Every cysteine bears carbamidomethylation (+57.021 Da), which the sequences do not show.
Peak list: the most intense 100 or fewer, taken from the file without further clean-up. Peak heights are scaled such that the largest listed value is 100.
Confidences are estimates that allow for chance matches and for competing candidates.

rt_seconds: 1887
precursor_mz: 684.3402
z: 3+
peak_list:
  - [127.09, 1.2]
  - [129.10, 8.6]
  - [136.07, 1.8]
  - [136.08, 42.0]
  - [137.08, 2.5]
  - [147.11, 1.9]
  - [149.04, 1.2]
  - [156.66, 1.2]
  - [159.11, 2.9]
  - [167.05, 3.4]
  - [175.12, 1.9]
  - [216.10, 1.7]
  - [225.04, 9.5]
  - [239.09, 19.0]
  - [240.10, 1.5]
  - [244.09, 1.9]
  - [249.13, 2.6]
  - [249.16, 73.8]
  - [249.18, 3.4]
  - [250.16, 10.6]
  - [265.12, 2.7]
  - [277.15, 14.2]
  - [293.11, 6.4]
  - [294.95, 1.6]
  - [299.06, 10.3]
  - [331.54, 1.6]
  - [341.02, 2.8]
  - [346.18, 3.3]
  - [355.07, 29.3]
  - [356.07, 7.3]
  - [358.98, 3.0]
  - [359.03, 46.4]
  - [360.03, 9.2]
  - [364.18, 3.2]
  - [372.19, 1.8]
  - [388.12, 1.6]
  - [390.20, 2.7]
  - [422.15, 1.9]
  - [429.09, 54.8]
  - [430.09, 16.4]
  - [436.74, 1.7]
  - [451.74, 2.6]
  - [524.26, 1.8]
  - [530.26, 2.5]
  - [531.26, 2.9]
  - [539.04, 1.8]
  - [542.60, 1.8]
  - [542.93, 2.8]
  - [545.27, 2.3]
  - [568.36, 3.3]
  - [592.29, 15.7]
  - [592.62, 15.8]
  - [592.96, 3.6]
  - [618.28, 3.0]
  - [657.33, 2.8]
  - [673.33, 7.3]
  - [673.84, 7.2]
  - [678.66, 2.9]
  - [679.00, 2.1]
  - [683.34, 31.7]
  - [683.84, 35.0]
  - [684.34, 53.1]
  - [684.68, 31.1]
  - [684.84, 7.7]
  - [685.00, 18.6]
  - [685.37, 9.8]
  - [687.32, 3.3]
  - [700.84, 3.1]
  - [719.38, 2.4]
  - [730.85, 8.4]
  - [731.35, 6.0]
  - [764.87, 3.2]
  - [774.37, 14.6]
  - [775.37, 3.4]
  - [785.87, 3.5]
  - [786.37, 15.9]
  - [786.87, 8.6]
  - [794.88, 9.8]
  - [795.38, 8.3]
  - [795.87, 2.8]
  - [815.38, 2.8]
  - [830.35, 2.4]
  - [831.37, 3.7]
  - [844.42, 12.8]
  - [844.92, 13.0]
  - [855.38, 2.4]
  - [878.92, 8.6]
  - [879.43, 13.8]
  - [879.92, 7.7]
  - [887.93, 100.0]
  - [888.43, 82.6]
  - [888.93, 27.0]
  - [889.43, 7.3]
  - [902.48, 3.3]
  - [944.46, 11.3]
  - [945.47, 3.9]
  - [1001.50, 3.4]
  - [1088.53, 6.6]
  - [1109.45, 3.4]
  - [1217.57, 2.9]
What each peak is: 147.11: y1 +K; 390.20: y4 +GGE; 618.28: y6 +NN; 774.37: y8 +GV; 902.48: y9 +K; 451.74: y9^2; 1088.53: y11 +GE; 1217.57: y12 +E; 673.33: y13^2 +K; 730.85: y14^2 +D; 794.88: y15^2 +Q; 844.42: y16^2 +V; 887.93: y17^2 +S; 592.29: y17^3; 944.46: y18^2 +I; 277.15: b2 +YI; 364.18: b3 +S; 129.10: y1-H2O; 372.19: y4-H2O; 785.87: y15-H2O^2; 786.37: y15-NH3^2; 878.92: y17-H2O^2; 346.18: b3-H2O; 945.47: b8-H2O; 879.43: b17-H2O^2; 249.16: a2; 678.66: precursor-NH3^3; 684.34: precursor^3; 244.09: int(QD); 136.08: imm(Y); 137.08: imm(Y) 13C; 250.16: a2 13C; 592.62: y17^3 13C; 592.96: y17^3 13C2; 673.84: y13^2 13C; 679.00: precursor-NH3^3 13C; 684.68: precursor^3 13C; 731.35: y14^2 13C; 786.87: y15-NH3^2 13C; 795.38: y15^2 13C; 844.92: y16^2 13C; 879.92: b17-H2O^2 13C; 888.43: y17^2 13C; 888.93: y17^2 13C2; 889.43: y17^2 13C3
Best match: YISVQDKEGEKGVNNGGEK
Posterior probability: 0.99
Close rivals: -
Mods: none
Monoisotopic mass: 2049.9967 Da
Taxon: Homo sapiens
Order taken from the database: G9-E10, G12-V13, G16-E18

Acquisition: Organism: Homo sapiens. Fragmentation was carried out by HCD.